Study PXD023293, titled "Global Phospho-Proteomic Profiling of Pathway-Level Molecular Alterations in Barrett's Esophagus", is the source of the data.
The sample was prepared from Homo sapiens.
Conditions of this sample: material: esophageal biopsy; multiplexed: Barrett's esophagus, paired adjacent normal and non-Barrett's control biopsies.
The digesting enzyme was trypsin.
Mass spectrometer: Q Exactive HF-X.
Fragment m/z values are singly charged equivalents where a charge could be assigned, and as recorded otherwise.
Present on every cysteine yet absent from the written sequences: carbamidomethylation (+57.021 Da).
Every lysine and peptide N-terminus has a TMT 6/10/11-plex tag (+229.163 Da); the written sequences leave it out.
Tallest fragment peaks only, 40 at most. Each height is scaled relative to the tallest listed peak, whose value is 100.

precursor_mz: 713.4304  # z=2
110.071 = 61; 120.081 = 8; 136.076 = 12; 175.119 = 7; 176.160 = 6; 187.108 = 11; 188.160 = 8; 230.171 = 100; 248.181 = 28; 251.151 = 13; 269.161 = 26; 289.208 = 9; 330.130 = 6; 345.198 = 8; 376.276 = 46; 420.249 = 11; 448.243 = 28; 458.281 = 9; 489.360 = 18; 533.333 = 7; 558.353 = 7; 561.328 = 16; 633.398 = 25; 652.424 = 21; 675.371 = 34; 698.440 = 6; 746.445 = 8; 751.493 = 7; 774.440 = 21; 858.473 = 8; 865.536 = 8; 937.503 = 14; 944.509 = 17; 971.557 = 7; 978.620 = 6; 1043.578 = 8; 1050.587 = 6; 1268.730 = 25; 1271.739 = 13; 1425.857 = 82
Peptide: SMLNVYLK (prob. 99%)
Formula: C60[13C]8H114N12[15N]2O16S; Calculated monoisotopic mass: 1424.8467 Da; Precursor mass error: -0.3 ppm; Intensity explained: 60%; Backbone bonds with an ion: 6 of 7; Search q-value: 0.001; Precursor neutral mass: 1424.846 Da; Termini: one end was not made by the enzyme
Marked peaks: imm(Y) 136.08 | intact tag 230.17 | a1 289.21 | y1 376.28 | a2 420.25 | b2 448.24 | y2 489.36 | a3 533.33 | b3 561.33 | y3 652.42 | b4 675.37 | a5 746.45 | y4 751.49 | b5 774.44 | y5 865.54 | b6 937.50 | y6 978.62 | b7 1050.59 | prec 1425.86